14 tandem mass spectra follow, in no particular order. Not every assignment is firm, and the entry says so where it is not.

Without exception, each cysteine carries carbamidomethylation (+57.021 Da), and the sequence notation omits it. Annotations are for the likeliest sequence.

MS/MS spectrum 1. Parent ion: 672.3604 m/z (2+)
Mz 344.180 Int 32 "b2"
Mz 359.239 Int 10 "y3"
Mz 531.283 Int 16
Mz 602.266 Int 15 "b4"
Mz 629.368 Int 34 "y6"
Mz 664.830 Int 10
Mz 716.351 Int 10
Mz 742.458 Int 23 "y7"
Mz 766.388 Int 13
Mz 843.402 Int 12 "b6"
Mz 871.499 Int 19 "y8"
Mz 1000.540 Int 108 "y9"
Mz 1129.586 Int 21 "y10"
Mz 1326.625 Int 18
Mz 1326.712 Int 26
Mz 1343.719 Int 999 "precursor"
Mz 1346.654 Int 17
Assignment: K[hydroxyisobutyryl]EEELQAALAR
Probability: 90%

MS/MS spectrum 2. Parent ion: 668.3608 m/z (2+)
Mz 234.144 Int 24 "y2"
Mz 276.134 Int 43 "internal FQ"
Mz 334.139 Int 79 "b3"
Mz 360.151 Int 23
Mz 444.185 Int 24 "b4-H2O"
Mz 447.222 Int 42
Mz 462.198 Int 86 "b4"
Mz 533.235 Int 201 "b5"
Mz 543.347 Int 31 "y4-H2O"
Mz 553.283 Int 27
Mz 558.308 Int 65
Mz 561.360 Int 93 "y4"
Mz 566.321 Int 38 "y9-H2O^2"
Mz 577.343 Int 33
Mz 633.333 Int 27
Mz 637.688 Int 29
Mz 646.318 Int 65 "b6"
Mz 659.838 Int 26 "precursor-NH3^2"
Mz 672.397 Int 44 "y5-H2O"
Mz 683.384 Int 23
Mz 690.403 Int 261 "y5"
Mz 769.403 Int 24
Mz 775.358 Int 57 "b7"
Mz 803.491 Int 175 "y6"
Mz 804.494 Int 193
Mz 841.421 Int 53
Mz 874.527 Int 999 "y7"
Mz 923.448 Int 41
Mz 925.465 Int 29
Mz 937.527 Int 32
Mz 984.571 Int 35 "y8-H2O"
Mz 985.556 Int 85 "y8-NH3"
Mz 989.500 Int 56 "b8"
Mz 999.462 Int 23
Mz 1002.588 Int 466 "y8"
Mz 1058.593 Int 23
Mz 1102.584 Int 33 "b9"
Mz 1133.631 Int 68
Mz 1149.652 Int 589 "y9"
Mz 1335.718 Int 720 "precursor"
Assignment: DAFQALEK[hydroxyisobutyryl]LSK
Probability: 90%

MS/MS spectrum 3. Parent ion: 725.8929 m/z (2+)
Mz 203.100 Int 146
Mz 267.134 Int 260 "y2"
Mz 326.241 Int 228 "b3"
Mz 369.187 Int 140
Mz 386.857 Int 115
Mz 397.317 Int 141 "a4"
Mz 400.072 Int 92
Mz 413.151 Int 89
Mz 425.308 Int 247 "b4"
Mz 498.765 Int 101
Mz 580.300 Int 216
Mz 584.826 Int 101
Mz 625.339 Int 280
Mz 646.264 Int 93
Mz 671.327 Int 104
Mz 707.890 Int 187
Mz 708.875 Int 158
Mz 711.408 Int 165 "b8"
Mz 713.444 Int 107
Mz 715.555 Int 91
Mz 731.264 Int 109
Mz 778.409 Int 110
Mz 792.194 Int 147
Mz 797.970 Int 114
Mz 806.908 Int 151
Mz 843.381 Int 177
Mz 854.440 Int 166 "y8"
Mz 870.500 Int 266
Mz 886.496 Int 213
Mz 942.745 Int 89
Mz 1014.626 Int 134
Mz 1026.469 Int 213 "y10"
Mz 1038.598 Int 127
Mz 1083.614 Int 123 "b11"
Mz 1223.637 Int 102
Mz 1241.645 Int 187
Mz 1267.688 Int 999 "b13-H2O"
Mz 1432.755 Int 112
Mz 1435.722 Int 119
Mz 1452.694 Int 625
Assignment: LVLVGDGGTGK[hydroxyisobutyryl]TTF
Probability: 40%
Competing matches: none of these - 60%

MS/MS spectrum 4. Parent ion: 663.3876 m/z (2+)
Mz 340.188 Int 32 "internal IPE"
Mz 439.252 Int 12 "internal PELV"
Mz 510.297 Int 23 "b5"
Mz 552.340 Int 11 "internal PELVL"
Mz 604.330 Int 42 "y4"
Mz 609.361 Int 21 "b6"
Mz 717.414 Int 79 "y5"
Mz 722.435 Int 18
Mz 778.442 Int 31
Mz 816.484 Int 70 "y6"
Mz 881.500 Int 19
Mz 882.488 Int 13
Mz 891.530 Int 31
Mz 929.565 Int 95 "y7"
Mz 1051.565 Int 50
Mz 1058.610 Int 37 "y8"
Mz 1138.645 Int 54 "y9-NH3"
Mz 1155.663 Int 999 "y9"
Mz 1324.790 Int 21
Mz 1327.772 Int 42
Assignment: GIPELVLK[hydroxyisobutyryl]DQK
Probability: 85%
Competing matches: none of these - 15%

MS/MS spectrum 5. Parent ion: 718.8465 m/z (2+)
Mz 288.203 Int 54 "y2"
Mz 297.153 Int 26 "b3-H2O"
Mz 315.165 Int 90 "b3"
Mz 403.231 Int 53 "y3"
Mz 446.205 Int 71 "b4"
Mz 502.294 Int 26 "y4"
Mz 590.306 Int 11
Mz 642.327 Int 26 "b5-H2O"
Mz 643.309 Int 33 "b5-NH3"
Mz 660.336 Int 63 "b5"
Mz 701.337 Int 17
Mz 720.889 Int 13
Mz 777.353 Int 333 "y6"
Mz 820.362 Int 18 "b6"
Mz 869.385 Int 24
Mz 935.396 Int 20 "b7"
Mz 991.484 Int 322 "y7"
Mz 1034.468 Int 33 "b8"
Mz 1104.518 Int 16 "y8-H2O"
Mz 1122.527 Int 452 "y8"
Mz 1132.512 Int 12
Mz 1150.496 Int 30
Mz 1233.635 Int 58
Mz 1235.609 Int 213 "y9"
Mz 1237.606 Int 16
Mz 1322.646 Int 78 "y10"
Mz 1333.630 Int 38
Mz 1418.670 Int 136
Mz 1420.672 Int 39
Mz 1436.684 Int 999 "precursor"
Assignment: NSIMK[hydroxyisobutyryl]CDVDIR
Probability: 90%

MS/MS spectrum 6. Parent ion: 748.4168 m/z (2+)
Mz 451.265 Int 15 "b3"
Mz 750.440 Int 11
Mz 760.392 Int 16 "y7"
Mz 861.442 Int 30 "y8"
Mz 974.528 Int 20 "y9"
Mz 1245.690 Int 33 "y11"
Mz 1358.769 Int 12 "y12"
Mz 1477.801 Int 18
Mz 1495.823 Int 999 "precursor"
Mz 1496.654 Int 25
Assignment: HLK[Lactyl]ALTSELANAR
Probability: 40%
Competing matches: none of these - 60%

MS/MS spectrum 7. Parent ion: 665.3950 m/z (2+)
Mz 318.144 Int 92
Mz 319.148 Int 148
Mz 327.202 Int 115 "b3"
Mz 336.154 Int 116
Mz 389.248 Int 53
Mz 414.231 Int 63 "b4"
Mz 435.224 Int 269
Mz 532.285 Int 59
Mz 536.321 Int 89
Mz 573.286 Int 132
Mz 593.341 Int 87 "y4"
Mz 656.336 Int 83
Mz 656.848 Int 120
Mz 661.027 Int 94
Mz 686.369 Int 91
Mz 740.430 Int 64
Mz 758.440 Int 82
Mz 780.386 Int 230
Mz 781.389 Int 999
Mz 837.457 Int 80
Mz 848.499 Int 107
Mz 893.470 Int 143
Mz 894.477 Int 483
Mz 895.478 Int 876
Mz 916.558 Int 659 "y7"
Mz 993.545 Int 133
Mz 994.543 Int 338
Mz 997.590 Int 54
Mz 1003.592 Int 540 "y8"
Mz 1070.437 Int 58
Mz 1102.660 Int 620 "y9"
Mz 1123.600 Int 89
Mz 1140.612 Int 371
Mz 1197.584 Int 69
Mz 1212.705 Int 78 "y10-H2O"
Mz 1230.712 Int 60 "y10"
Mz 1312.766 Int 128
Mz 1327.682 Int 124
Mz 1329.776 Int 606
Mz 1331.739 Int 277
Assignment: VQVSPLIK[hydroxyisobutyryl]FGR
Probability: 90%

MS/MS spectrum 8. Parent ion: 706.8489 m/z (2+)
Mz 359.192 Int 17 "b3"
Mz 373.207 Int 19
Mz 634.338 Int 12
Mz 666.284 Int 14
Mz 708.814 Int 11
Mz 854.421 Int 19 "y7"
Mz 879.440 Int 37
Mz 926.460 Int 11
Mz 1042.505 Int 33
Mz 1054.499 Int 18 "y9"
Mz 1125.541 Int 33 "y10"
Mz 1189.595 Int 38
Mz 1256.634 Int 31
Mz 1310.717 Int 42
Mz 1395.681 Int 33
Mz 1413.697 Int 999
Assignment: SK[Lactyl]AEAESLYQSK
Probability: 40%
Competing matches: none of these - 60%

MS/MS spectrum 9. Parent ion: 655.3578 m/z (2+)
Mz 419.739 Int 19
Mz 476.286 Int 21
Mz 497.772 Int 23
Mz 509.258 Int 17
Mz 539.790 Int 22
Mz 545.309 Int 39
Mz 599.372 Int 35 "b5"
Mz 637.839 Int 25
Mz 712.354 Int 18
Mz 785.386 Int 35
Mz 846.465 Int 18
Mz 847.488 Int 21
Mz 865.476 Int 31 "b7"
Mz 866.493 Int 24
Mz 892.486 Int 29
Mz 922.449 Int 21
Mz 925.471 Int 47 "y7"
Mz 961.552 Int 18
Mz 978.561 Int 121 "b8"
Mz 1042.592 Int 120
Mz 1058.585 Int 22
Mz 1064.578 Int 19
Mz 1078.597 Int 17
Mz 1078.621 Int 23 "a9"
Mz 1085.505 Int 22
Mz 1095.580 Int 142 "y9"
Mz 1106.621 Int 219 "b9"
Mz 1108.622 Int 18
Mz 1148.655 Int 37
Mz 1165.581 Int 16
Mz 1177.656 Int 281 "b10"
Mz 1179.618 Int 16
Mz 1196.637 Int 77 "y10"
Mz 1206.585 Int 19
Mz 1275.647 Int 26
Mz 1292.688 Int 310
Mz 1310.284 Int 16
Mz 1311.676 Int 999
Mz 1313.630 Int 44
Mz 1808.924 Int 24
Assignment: LTGIK[hydroxyisobutyryl]HELQAN
Probability: 90%

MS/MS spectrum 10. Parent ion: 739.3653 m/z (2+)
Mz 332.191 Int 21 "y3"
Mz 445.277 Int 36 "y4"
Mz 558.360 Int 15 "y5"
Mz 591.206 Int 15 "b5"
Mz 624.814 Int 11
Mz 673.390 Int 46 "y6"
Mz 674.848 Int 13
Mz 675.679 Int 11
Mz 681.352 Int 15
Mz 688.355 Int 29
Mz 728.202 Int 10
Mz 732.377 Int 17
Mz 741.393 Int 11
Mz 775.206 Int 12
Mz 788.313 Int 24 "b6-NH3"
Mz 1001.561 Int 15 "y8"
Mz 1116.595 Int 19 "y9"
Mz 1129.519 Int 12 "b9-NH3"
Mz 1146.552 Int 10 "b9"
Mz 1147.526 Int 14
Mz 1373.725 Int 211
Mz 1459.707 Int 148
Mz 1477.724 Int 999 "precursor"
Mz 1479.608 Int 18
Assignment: MTEDNK[hydroxyisobutyryl]DLIQGK
Probability: 40%
Competing matches: none of these - 60%

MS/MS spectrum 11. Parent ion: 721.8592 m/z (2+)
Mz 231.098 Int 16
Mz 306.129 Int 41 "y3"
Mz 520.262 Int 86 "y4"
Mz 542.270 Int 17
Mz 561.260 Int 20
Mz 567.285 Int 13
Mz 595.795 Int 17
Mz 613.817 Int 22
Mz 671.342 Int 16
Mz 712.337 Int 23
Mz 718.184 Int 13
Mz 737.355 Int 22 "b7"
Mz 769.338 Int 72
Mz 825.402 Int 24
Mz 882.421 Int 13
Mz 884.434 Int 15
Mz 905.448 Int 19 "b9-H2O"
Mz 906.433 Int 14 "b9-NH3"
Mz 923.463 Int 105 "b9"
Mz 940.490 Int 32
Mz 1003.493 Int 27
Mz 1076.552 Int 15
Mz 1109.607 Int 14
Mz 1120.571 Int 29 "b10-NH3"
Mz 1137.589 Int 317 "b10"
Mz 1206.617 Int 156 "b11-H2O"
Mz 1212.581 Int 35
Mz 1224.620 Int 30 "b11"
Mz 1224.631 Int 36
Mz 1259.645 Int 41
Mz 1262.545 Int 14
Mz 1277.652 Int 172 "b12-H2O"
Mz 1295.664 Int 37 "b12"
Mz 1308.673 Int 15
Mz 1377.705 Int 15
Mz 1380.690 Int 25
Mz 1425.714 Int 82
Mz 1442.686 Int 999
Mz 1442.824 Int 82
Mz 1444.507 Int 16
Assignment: NIIHGSDSVK[hydroxyisobutyryl]SAE
Probability: 40%
Competing matches: none of these - 60%

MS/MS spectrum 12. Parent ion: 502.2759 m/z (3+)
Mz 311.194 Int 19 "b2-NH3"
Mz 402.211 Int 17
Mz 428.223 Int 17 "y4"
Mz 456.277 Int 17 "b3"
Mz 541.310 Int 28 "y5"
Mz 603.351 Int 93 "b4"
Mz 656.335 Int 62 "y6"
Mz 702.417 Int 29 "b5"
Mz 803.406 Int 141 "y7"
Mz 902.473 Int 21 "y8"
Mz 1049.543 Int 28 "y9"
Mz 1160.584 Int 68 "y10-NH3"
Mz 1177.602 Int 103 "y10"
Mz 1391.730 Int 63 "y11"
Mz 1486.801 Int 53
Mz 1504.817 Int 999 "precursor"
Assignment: LK[hydroxyisobutyryl]QFVFDLHSGK
Probability: 85%
Competing matches: none of these - 15%

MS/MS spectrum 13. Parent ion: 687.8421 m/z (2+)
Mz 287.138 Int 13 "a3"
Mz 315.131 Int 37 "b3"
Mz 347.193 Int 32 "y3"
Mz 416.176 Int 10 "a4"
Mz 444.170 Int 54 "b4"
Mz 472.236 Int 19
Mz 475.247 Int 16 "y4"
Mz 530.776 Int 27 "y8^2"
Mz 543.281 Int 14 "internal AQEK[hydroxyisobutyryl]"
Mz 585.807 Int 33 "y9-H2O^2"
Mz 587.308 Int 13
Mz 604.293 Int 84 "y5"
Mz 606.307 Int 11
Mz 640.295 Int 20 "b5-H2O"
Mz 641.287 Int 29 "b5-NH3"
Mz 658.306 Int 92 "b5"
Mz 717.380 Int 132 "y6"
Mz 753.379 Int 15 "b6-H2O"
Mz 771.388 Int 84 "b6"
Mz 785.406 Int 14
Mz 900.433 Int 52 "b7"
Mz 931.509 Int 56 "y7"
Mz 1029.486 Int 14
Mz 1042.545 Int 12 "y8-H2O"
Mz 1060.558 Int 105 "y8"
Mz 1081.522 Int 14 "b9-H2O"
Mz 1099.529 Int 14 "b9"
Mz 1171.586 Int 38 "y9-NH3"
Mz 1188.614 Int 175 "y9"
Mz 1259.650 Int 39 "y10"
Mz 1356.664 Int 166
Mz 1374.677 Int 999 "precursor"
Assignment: DAQEK[hydroxyisobutyryl]LEQAEK
Probability: 90%

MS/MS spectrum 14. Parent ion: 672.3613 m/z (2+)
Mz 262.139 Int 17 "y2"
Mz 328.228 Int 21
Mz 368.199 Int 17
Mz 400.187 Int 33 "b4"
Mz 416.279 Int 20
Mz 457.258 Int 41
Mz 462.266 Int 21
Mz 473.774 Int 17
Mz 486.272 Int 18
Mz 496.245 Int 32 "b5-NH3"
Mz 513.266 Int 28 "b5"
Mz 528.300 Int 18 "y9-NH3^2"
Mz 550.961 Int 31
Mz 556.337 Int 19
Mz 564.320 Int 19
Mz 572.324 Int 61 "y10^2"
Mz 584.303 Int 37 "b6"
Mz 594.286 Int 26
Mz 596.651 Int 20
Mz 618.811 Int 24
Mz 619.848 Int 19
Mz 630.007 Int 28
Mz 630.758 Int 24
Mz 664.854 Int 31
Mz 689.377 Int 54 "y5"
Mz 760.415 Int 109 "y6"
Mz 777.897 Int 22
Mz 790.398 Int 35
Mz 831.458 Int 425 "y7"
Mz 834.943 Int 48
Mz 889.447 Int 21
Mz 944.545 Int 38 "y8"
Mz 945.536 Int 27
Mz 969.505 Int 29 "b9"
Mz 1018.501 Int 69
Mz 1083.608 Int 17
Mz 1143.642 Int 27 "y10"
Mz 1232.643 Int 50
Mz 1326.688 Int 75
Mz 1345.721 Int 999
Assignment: AEAQIAAK[Lactyl]NLDK
Probability: 85%
Competing matches: none of these - 15%

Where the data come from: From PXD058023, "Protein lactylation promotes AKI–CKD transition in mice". The sample derives from Mus musculus. The peptides result from digestion with trypsin. Data were collected on timsTOF Pro. The peak lists were processed by MaxQuant, which moves fragments of known charge to their 1+ m/z.